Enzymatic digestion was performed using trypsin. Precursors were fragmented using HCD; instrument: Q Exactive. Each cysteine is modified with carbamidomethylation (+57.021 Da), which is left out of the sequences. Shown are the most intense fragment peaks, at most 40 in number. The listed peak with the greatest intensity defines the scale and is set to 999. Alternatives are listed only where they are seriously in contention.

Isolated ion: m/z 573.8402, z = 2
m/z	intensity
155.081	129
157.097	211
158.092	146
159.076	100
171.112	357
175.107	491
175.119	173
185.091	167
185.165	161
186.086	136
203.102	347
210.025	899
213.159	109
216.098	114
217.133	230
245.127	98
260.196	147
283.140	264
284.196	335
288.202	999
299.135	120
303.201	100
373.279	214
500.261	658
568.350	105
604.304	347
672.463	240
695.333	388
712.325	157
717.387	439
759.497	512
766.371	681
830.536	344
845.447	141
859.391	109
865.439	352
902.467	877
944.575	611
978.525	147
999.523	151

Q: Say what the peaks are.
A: 260.196: y2 +IK, 373.279: y3 +L, 672.463: y6 +SLV, 759.497: y7 +S, 830.536: y8 +A, 944.575: y9 +N, 203.102: b2 +TT, 185.091: b2-H2O, 299.135: b3-H2O, 175.107: a2

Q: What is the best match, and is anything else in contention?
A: TTNASSLVLIK - 99%

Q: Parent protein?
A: Cinnamoyl-CoA reductase 2-like (LOC104231439, A0A1U7WZC0, Nicotiana sylvestris), residues 201 to 211 (not unique: other genes encoding it, 1).

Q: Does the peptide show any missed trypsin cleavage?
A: The peptide contains none.